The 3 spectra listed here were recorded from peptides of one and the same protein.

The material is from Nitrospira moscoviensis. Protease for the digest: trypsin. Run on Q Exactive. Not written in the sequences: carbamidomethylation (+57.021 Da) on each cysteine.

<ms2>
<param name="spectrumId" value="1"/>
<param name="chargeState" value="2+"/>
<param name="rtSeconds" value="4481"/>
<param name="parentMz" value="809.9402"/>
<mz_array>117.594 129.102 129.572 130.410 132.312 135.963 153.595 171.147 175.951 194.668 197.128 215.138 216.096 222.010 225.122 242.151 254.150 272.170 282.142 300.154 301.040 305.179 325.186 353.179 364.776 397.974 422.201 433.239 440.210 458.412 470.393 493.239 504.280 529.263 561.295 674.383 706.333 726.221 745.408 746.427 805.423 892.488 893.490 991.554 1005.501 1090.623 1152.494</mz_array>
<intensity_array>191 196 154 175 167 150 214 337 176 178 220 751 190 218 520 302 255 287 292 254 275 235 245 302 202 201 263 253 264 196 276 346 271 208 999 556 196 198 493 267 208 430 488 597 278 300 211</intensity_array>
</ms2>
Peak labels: {"129.102": "y1-18", "215.138": "a2", "216.096": "internal-GAS", "225.122": "b2-18", "242.151": "internal-LGA", "282.142": "b3-18", "300.154": "b3", "305.179": "y3", "353.179": "b4-18", "433.239": "y4", "440.210": "b5-18", "504.280": "y5", "529.263": "b6", "561.295": "y6", "674.383": "y7", "745.408": "y8", "892.488": "y9", "893.490": "y9 M+1", "991.554": "y10", "1090.623": "y11"}
Leading candidate: ELGASAVVFAIGAQGTK
ID confidence: 99%

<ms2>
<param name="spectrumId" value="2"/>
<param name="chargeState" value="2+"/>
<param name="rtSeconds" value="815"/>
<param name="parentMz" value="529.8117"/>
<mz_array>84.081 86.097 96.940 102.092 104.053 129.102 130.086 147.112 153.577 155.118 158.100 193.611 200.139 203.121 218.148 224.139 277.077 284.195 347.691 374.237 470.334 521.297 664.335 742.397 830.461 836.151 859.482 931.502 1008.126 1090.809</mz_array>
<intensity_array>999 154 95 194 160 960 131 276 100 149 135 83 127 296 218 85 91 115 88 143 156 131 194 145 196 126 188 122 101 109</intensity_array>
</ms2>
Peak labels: {"84.081": "imm(K-17)", "86.097": "imm(L/I)", "129.102": "y1-18", "130.086": "y1-17", "147.112": "y1", "200.139": "b2", "218.148": "y2", "374.237": "y4", "521.297": "p-17^2+", "742.397": "b8", "859.482": "y9"}
Leading candidate: KASEGLVGVAK
ID confidence: 99%

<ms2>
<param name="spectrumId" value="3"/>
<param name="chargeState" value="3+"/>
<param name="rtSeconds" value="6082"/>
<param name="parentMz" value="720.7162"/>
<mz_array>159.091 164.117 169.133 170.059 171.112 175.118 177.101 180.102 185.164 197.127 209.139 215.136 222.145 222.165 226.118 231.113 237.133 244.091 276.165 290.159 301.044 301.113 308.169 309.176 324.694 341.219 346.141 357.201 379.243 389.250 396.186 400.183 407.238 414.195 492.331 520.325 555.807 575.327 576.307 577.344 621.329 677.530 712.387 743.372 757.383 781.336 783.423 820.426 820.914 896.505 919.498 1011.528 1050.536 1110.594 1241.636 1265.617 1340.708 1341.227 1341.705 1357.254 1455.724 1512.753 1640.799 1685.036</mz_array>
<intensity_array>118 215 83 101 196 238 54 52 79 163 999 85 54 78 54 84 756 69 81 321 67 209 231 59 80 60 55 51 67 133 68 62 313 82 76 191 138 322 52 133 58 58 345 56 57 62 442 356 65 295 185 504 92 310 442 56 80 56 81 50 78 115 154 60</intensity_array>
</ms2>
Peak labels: {"159.091": "imm(W)", "171.112": "internal-VA", "175.118": "y1", "197.127": "internal-LT-18", "209.139": "a2", "215.136": "internal-LT", "231.113": "internal-VM", "237.133": "b2", "244.091": "internal-AGD", "276.165": "y2", "290.159": "b3-18", "301.113": "internal-GAGD", "308.169": "b3", "324.694": "b7^2+", "341.219": "internal-AVIG", "346.141": "internal-DVM", "379.243": "a4", "389.250": "y3", "407.238": "b4", "492.331": "a5", "520.325": "b5", "555.807": "y9^2+", "575.327": "y4", "577.344": "b6", "621.329": "y10^2+", "712.387": "y5", "783.423": "y6", "820.426": "b9", "820.914": "y15^2+", "896.505": "y7", "919.498": "b10", "1011.528": "y8", "1050.536": "b11", "1110.594": "y9", "1241.636": "y10", "1340.708": "y11", "1341.705": "y11 M+1", "1455.724": "y12", "1512.753": "y13", "1640.799": "y15"}
Leading candidate: HVAVIGAGDVMVDIAHWLTR
ID confidence: 99%

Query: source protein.
Putative Ferredoxin-NADP(+) reductase (NITMOv2_2087, A0A0K2GCC5).

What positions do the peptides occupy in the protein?
ELGASAVVFAIGAQGTK (94-110), HVAVIGAGDVMVDIAHWLTR (148-167), KASEGLVGVAK (356-366).

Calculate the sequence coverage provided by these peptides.
Covered residues: 48/450 (11%).